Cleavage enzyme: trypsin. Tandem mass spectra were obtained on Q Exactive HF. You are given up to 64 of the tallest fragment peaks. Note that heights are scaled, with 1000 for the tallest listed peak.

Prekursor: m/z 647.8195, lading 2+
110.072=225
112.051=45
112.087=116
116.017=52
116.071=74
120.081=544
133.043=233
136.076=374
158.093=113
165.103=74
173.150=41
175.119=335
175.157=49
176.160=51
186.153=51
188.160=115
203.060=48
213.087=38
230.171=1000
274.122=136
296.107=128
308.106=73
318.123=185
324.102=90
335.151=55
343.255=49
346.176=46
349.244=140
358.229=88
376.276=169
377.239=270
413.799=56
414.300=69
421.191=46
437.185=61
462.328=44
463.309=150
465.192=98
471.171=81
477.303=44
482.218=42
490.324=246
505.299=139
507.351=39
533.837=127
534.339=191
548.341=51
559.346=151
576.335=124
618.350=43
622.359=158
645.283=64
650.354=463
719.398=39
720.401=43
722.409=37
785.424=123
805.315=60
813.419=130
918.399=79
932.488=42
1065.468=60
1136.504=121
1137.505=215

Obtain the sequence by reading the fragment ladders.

Precursor record: m/z 647.8195 | charge 2+ | neutral mass 1293.624 Da.

y-ion series, C-terminus onward, starting at 19.018 (water plus a proton):
y1 175.119: +156.101 = R
y2 335.151: +160.032 = C(+57.02)
y3 482.218: +147.067 = F
y4 645.283: +163.065 = Y
y5 805.315: +160.032 = C(+57.02)
y6 918.399: +113.084 = L/I
MH+ minus the last y ion: 376.23 = F with the terminal +229.16

b series, N-terminal end first, starting from the mass of a proton (1.007):
b1 377.239: +376.232 = F with the terminal +229.16
b2 490.324: +113.085 = L/I
b3 650.354: +160.030 = C(+57.02)
b4 813.419: +163.065 = Y
The whole peptide (MH+ - H2O) lies 463.20 above the last b ion, matching unidentified residues

This spectrum was matched to (tmt)-FLC(cam)YFC(cam)R, which has a computed mass of 1293.620 Da. Caveat: nothing in these steps tells L from I.

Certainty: 99%
Ion assignments: imm R-NH3 at 112.087, imm F at 120.081, imm C(cam) at 133.043, imm Y at 136.076, y1-NH3 at 158.093, y1 at 175.119, tag ion at 230.171, internal LC(cam) at 274.122, internal C(cam)Y-CO at 296.107, internal FC(cam) at 308.106, y2-NH3 at 318.123, internal C(cam)Y at 324.102, y2 at 335.151, a1 at 349.244, b1 at 377.239, internal LC(cam)Y at 437.185, a2 at 462.328, y3-NH3 at 465.192, internal C(cam)YF at 471.171, y3 at 482.218, b2 at 490.324, a3 at 622.359, y4 at 645.283, b3 at 650.354, a4 at 785.424, y5 at 805.315, b4 at 813.419, y6 at 918.399